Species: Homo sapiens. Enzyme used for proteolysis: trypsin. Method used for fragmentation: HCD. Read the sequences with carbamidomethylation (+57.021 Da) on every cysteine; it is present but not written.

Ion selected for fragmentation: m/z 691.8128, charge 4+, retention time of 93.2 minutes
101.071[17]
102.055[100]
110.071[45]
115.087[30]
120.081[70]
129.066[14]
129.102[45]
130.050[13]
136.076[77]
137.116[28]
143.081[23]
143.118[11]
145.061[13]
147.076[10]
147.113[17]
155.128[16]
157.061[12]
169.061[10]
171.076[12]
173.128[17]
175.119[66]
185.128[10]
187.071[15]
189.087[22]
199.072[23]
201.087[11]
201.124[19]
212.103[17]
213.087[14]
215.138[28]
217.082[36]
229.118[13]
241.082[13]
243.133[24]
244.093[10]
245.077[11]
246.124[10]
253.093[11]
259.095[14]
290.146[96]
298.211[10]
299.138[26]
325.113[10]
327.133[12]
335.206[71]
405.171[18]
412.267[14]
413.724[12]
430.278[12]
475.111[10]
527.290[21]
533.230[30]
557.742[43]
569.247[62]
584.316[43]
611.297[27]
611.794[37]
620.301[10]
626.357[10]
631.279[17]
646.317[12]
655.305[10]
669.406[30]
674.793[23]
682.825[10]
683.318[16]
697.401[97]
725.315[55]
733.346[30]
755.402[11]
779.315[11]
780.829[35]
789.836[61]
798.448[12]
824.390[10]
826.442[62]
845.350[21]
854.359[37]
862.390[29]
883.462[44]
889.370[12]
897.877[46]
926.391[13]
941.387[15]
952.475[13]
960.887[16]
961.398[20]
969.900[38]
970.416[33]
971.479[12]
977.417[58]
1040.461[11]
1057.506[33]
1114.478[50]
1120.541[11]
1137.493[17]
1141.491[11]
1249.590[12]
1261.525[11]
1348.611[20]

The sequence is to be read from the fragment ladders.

The precursor ion (m/z 691.8128, charge 4+) has a neutral mass of 2763.222 Da.

The y-ion series, read from the C-terminus, with a start of 19.018 (water plus a proton):
y1 175.119: +156.101 = R
y2 290.146: +115.027 = D
y3 405.171: +115.025 = D
y4 533.230: +128.059 = Q
y5 646.317: +113.087 = L/I
y6 733.346: +87.029 = S
y7 862.390: +129.044 = E
y8 977.417: +115.027 = D
y9 1114.478: +137.061 = H
How far from the last y ion to MH+? 1649.75 = a gap (residues unknown)

The b ions, taken from the N-terminus, build up from a proton (1.007):
b2 143.081: +142.074 = possibly A + A
b4 412.267: +269.186 = a gap (could be L/I + R, in either order)
b5 527.290: +115.023 = possibly D
b6 584.316: +57.026 = G
b7 697.401: +113.085 = L/I
b8 826.442: +129.041 = E
b9 883.462: +57.020 = G

Given the precursor mass, the b ion at 883.462 and the y ion at 1114.478 break bonds that are 767.30 apart: a gap (residues unknown)

That gives <gap 142.074><gap 269.186><gap 115.023>GLEG<gap 767.30>HDESLQDDR; these steps do not settle the rest. Any L could be I.

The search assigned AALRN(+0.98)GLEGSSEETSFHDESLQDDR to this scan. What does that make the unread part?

142.074: AA, 142.074 by calculation
269.186: LR, 269.185 by calculation
115.023: N(+0.98), 115.027 by calculation
767.30: SSEETSF, 767.297 by calculation
Total: 2763.222 Da calculated, 2763.222 Da from the precursor.

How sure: 99%
Peak labels: 101.071 = imm(Q), 102.055 = imm(E), 110.071 = imm(H), 115.087 = a2, 120.081 = imm(F), 143.081 = b2, 145.061 = int. GS, 169.061 = int. EG-H2O, 171.076 = int. TS-H2O, 173.128 = int. SL-CO, 175.119 = y1, 185.128 = int. AL, 187.071 = int. EG, 189.087 = int. TS, 199.072 = int. SE-H2O, 201.124 = int. SL, 215.138 = int. LE-CO, 217.082 = int. SE, 243.133 = int. LE, 244.093 = int. QD, 245.077 = int. DE, 253.093 = int. HD, 290.146 = y2, 405.171 = y3, 412.267 = b4, 413.724 = b8++, 527.290 = b5, 533.230 = y4, 557.742 = y9++, 584.316 = b6, 631.279 = y10++, 646.317 = y5, 669.406 = a7, 674.793 = y11++, 697.401 = b7, 725.315 = y12++, 733.346 = y6, 780.829 = y13-H2O++, 789.836 = y13++, 798.448 = a8, 826.442 = b8, 854.359 = y14++, 862.390 = y7, 883.462 = b9, 889.370 = y15-NH3++, 897.877 = y15++, 941.387 = y16++, 952.475 = b10-H2O, 960.887 = y17-H2O++, 961.398 = y17-NH3++, 969.900 = y17++, 977.417 = y8, 1114.478 = y9